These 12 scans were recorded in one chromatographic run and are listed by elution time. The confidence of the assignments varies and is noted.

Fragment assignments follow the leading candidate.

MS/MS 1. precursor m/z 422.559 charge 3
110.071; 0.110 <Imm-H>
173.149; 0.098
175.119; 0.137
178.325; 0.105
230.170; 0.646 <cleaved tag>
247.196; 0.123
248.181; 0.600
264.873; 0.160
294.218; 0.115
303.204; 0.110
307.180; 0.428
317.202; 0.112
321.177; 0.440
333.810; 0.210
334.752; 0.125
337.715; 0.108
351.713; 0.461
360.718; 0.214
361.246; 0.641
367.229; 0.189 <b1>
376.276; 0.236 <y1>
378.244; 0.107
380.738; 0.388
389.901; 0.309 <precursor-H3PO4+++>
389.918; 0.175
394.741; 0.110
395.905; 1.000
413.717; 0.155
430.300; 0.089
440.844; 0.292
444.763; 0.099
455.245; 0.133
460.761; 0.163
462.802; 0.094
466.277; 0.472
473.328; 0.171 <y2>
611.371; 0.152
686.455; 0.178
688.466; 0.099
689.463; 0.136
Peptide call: (+229.16)-HATSS(+79.97)PK(+229.16), 40% or (+229.16)-HATS(+79.97)SPK(+229.16), 25% or (+229.16)-HAT(+79.97)SSPK(+229.16), 20%

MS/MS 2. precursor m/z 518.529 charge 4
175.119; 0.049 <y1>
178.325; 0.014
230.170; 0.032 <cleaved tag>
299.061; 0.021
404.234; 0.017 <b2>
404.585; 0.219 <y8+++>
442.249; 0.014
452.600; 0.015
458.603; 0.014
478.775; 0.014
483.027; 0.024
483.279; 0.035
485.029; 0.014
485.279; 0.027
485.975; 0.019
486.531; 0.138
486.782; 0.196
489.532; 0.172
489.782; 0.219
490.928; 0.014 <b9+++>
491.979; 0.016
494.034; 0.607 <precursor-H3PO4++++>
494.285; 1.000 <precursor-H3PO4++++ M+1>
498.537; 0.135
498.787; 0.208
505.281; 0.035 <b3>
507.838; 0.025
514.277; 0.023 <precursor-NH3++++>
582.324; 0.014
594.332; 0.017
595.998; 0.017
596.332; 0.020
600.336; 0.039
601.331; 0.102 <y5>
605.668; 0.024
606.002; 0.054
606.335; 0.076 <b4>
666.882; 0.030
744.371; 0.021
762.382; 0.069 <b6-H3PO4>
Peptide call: (+229.16)-SSTTSS(+79.97)PK(+229.16)RPSLER, 65% or (+229.16)-SSTTS(+79.97)SPK(+229.16)RPSLER, 20%

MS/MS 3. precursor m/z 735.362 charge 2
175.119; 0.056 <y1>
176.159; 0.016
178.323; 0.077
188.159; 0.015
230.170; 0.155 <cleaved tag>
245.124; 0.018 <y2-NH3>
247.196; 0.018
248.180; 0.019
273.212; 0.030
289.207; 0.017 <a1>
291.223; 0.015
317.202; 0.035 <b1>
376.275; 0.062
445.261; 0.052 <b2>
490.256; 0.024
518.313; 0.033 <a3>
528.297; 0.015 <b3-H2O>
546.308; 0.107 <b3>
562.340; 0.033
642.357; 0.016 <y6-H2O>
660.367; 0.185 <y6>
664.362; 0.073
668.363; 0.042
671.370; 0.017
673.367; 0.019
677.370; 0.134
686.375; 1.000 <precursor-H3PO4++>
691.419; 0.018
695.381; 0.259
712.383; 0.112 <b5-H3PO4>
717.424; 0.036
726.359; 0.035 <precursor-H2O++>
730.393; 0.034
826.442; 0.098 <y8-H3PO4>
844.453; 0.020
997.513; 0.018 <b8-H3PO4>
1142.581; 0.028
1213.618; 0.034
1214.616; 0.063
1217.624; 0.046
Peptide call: (+229.16)-SQTPS(+79.97)PSTLSR, 85% or (+229.16)-SQTPSPS(+79.97)TLSR, 5%

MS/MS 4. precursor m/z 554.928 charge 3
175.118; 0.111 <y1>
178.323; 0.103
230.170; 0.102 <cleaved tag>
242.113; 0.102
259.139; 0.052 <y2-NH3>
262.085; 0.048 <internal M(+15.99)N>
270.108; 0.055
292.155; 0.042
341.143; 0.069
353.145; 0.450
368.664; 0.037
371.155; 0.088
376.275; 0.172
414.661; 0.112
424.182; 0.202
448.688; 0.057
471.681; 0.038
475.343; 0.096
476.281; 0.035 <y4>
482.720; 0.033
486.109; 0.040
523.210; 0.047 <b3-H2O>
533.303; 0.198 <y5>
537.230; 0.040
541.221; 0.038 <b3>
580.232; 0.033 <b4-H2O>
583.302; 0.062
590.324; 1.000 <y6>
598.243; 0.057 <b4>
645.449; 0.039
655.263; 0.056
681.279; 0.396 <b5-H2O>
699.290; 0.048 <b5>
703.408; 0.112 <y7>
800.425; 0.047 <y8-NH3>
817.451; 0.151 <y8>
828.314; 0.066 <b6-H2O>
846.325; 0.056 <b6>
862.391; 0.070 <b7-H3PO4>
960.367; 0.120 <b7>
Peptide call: (+229.16)-S(+79.97)GSGTM(+15.99)NLGGSLTR, 80% or (+229.16)-SGS(+79.97)GTM(+15.99)NLGGSLTR, 15%

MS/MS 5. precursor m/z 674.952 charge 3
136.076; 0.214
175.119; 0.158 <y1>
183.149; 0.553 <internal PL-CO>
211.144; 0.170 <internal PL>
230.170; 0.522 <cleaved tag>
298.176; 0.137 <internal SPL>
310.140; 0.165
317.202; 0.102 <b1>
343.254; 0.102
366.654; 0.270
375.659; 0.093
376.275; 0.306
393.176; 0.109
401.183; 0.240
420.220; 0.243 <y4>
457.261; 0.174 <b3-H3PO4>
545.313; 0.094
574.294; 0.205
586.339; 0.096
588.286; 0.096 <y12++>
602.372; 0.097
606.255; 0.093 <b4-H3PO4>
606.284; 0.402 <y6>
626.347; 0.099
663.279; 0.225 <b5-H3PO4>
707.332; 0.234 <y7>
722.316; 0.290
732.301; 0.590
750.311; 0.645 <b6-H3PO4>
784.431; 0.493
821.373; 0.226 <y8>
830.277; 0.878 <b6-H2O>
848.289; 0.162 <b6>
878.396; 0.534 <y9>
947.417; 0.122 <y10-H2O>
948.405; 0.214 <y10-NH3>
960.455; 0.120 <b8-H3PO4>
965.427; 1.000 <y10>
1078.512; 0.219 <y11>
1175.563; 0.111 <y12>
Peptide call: (+229.16)-SAS(+79.97)C(+45.99)GSPLSGNTGEGTSR, 95%

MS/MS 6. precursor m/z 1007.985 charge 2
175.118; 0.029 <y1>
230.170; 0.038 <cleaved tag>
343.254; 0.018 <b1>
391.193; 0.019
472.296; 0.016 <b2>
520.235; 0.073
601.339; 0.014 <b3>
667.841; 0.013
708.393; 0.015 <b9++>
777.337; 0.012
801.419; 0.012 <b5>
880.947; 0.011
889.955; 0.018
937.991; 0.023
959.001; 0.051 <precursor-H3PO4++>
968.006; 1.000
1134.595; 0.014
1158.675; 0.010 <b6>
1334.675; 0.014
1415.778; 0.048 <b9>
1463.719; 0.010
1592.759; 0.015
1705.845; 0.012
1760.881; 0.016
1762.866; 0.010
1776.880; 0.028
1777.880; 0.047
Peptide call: (+229.16)-LEEAEK(+229.16)AADES(+79.97)ER, 90%

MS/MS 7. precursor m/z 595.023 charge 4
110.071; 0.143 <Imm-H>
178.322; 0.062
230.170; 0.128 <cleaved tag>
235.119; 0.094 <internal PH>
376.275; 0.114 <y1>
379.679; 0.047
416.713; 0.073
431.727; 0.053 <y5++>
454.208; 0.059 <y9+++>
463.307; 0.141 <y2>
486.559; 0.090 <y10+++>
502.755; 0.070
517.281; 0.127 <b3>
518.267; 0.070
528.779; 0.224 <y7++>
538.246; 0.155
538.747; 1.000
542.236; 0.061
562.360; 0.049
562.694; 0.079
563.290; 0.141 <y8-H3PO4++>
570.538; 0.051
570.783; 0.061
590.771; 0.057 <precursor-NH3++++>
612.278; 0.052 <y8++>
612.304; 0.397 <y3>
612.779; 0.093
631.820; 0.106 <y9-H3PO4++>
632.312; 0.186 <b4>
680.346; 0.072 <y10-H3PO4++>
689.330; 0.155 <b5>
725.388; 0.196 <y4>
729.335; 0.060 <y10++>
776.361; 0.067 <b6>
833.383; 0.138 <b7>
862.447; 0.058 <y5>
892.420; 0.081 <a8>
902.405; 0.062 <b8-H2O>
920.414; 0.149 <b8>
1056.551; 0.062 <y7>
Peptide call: (+229.16)-GTEDGSGSPHS(+79.97)PPHLC(+45.99)SK(+229.16), 99%

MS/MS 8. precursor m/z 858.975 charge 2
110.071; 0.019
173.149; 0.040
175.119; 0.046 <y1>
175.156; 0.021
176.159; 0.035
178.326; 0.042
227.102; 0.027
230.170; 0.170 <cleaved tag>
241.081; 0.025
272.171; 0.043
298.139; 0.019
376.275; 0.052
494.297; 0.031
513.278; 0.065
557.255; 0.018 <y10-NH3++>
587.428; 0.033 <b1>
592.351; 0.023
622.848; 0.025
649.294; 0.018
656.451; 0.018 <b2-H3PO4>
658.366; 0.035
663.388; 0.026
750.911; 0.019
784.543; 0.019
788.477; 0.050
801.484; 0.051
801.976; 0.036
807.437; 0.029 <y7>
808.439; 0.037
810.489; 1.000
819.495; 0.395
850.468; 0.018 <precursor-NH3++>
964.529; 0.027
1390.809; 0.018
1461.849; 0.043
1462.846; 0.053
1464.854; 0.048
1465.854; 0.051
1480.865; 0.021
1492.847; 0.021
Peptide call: (+229.16)-K(+229.16)S(+79.97)GVPLTTGYR, 85%

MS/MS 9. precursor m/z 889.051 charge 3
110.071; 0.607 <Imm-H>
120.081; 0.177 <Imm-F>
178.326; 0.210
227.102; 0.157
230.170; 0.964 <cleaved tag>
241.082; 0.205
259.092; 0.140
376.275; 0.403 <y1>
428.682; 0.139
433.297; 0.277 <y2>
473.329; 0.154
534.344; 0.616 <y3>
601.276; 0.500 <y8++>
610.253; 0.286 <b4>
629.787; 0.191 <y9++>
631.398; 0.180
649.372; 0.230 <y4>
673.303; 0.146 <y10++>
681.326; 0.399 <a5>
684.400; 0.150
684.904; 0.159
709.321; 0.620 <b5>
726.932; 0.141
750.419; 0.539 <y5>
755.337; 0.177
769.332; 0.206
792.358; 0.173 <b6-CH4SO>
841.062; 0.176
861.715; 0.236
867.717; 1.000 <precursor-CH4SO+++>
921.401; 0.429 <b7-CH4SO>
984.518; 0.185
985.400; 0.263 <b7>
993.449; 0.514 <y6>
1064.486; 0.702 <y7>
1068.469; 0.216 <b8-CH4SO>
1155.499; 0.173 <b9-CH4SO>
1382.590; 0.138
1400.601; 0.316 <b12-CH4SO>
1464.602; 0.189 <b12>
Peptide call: (+229.16)-SC(+45.99)SGVM(+15.99)EFSTSGHAY(+79.97)TDTGK(+229.16), 99%

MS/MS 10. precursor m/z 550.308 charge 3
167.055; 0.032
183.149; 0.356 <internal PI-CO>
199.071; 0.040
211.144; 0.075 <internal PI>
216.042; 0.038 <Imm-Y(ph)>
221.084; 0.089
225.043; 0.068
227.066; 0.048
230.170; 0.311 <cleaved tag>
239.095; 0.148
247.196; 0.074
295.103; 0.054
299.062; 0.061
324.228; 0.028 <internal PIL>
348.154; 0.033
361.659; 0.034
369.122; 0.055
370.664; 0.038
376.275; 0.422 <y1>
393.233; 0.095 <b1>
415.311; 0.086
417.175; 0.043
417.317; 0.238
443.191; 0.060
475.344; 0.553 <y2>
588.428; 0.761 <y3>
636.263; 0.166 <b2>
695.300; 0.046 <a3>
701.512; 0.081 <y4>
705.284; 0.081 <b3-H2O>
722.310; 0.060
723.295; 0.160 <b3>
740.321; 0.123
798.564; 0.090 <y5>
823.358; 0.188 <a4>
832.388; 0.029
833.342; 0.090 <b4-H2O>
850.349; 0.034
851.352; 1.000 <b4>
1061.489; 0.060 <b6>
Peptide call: (+229.16)-YY(+79.97)SQPILVK(+229.16), 98%

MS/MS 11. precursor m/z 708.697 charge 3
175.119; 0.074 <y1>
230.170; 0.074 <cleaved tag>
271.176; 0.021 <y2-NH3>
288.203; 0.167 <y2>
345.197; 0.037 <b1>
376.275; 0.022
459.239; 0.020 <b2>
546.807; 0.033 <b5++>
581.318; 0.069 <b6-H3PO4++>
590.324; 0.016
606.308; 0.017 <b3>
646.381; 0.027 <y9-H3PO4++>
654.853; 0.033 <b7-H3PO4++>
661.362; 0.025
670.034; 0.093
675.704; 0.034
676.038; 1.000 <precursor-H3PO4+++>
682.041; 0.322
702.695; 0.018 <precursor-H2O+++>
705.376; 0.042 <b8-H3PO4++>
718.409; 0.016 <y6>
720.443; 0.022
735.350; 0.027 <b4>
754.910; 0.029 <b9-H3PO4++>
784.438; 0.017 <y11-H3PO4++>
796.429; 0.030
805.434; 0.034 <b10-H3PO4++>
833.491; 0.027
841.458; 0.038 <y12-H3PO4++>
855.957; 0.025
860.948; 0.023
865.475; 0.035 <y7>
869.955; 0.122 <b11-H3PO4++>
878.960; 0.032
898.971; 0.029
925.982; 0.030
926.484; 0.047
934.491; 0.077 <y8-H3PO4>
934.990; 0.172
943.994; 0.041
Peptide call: (+229.16)-DNFEK(+229.16)S(+79.97)FTVTELR, 99%

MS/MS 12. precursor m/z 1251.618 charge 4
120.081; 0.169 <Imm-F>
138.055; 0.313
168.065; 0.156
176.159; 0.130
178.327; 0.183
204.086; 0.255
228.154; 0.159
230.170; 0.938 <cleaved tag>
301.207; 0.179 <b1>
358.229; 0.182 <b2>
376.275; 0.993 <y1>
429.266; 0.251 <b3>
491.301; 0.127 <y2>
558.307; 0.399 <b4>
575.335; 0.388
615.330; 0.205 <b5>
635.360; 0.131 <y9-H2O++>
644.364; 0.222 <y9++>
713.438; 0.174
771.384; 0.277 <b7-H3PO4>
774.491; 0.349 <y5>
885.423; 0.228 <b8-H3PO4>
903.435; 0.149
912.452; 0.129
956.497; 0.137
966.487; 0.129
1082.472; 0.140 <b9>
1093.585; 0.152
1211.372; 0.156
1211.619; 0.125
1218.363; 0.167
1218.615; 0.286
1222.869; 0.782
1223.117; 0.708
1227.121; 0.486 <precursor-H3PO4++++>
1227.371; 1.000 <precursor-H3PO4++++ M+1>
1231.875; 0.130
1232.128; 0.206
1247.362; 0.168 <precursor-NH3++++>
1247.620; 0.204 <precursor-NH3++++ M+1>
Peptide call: (+229.16)-AGAEGS(+79.97)SNVFSMFDQTQIQEFK(+229.16)EAFTVIDQNRDGIIDK(+229.16), 35% or (+229.16)-AGAEGSS(+79.97)NVFSMFDQTQIQEFK(+229.16)EAFTVIDQNRDGIIDK(+229.16), 35% or (+229.16)-AGAEGSSNVFS(+79.97)MFDQTQIQEFK(+229.16)EAFTVIDQNRDGIIDK(+229.16), 10%

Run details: Species sampled: Mus musculus. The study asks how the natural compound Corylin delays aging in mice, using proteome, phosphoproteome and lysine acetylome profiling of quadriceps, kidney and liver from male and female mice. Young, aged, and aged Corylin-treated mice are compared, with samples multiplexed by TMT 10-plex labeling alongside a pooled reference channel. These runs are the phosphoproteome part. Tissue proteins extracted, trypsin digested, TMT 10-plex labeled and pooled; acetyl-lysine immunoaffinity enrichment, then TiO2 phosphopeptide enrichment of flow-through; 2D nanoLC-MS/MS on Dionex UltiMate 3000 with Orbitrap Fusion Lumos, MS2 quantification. For digestion, trypsin was used. Spectrometer: Orbitrap Fusion Lumos.